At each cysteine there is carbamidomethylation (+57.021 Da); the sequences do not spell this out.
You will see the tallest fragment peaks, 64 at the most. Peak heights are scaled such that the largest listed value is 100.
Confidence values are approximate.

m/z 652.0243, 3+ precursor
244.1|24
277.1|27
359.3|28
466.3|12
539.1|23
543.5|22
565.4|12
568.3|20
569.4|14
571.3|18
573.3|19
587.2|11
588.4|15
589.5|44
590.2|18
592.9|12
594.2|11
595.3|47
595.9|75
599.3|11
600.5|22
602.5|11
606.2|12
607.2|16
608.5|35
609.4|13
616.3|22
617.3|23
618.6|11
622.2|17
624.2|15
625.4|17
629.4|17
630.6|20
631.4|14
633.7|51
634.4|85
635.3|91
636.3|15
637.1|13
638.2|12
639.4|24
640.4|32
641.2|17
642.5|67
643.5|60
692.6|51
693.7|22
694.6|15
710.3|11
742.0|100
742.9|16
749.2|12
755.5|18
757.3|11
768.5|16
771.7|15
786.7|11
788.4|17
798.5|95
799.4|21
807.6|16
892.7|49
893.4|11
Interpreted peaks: y2+ 244.1 | y3+ 359.3 | y5+ 571.3 | y6+ 642.5 | y7+ 755.5 | b11++ 600.5 | b13++ 692.6 | b14++ 742.0 | b15++ 798.5
Top hit: [Gln->pyro-Glu]-QGLKDVFDEALIAVLDPK (very high, 99%)
Formula: C90H144N20O28 | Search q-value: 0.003

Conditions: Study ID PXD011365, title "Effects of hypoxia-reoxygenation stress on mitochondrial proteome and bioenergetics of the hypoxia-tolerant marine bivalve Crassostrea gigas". Sample source (organism): Magallana gigas. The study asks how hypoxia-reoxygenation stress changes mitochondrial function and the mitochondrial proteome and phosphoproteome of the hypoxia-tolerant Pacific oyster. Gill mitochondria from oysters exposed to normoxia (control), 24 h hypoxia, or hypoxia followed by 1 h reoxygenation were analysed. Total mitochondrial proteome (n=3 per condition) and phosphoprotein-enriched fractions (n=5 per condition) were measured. Sample conditions: material: gill mitochondria; extract: phosphoprotein-enriched mitochondrial proteins. The digest was prepared with trypsin. MS2 resolution: low (0.5 m/z tolerance).